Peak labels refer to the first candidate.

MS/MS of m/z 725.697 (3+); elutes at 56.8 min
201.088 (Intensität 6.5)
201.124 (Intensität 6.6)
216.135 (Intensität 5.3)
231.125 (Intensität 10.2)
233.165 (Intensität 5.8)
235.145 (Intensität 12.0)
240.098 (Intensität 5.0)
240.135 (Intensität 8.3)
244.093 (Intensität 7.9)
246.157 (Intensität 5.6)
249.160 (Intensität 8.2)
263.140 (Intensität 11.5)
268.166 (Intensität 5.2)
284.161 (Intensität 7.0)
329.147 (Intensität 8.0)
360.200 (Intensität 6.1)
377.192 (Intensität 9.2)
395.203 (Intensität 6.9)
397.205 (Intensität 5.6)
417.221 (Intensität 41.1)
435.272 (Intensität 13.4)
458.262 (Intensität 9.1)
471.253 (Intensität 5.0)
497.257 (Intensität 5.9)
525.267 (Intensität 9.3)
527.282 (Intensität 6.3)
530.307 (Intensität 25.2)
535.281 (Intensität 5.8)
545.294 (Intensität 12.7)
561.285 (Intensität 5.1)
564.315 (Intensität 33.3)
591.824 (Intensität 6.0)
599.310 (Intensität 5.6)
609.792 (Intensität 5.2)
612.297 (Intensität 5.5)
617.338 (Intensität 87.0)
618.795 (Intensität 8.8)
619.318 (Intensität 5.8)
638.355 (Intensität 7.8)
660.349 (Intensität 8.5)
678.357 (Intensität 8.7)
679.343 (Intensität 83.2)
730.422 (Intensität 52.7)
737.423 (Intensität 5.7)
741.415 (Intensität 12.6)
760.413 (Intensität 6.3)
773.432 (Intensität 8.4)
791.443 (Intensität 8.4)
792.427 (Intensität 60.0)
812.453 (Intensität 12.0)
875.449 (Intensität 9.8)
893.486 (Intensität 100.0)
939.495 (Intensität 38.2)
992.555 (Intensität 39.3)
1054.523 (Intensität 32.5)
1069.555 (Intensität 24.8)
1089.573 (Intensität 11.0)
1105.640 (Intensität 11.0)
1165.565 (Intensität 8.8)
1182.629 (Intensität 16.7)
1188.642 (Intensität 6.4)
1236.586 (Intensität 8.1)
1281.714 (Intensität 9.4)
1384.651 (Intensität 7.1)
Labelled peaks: y3 +FLR (435.272), y4 +E (564.315), y5 +D (679.343), y6 +I (792.427), y7 +F (939.495), y8 +D (1054.523), y11 +SDQ (1384.651), b3 +EKH (395.203), b6 +PSV (678.357), b7 +L (791.443), b9^2 +SD (497.257), b10^2 +Q (561.285), b11 +D (1236.586), b11^2 (618.795), y9-17 (1165.565), b2-18 (240.135), b3-18 (377.192), b6-18 (660.349), b7-18 (773.432), b11-18^2 (609.792), int. PSV (284.161)
Proposed sequence: EKHPSVLSDQDFIDEFLR (confidence 0.99)
Elemental formula: C97H147N25O32
Calculated mass: 2174.0644 Da
Intensity explained: 36%
Backbone bonds with an ion: 10 of 17
Protein: Possible lysine-specific histone demethylase 1-like (LOC113514762, A0ABM3MBA7)
Residues: 168-185
Taxon: Galleria mellonella
Neutral mass: 2174.069 Da
Residues the ladder does not order: E1-H3, P4-V6, S8-D9, F16-R18
Likely co-fragmented peptide: SKELSPVAEQLVYLSLGNAR/3 at m/z 725.40, with b2 (216.135), y2 (246.157), y3 (360.200), y4 (417.221), b4 (458.262), y5 (530.307), b5 (545.294), y6 (617.338), y7 (730.422), b7 (741.415), b8 (812.453), y8 (893.486), y9 (992.555), b10 (1069.555), y10 (1105.640), b12 (1281.714)

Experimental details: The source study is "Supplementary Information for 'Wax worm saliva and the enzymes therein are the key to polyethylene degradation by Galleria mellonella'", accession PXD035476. Organism: Galleria mellonella. Sample conditions: material: saliva; time: larva; medium: beeswax. Protease for the digest: trypsin. Source instrument: Q Exactive HF.